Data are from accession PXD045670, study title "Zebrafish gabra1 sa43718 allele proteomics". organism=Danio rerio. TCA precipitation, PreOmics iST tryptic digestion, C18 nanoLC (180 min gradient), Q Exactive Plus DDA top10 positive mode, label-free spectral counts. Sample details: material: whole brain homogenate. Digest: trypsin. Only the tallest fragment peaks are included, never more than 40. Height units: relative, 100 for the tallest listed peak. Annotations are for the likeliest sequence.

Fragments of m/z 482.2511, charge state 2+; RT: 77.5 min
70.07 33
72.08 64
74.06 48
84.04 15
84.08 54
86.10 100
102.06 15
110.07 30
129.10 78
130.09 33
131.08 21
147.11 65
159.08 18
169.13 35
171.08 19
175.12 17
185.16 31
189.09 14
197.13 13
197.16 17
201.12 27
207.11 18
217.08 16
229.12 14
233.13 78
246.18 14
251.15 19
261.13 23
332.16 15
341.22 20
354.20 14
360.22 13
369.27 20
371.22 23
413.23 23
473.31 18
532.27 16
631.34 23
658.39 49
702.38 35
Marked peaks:
mz,ion
147.11,y1
246.18,y2
360.22,y3
473.31,y4
658.39,y6
159.08,b2
129.10,y1-H2O
130.09,y1-NH3
131.08,a2
72.08,imm(V)
84.04,imm(Q-NH3)
84.08,imm(K-NH3)
86.10,imm(L/I)
First choice: ASM[Oxidation]GQLNVK (confidence 99%)
PTMs: oxidation on M3
Calculated monoisotopic mass: 962.4855 Da
Precursor error: +2.2 ppm
Cleavages seen: 6 of 8
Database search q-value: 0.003
Protein match: Myosin regulatory light chain 2, skeletal muscle isoform A (mylpfa, O93409)
Location: 56-64
Precursor neutral mass: 962.488 Da
Peptide ends: one end was not made by the enzyme
Order not shown by the fragments: A1-S2, G4-Q5